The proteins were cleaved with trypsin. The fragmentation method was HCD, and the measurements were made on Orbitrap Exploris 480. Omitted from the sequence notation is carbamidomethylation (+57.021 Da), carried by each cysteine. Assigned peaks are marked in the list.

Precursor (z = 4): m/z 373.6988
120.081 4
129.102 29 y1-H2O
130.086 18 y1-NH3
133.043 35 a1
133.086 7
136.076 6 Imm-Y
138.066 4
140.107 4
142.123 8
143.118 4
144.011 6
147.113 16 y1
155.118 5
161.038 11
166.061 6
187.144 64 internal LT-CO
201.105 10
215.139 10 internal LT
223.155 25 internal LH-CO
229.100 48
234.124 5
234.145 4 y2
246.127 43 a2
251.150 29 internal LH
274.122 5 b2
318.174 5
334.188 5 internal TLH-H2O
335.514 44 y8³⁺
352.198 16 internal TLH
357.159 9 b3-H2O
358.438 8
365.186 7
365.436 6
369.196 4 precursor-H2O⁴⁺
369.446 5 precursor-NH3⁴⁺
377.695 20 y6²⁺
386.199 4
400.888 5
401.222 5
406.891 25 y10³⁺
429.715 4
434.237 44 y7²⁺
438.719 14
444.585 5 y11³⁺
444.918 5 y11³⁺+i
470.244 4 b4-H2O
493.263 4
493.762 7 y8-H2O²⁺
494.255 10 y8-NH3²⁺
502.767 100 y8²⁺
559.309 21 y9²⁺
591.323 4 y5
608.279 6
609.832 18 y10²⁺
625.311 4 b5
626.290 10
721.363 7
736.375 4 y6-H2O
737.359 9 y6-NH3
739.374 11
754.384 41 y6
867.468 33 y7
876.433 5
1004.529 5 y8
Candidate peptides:
#1 CLTLHIYRNSSK 99%
Formula: C64H106N20O19S
Intensity explained: 77%
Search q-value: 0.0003
Precursor neutral mass: 1490.766 Da
Peptide ends: one end was not made by the enzyme
Residues whose order the peaks leave open: R8-S10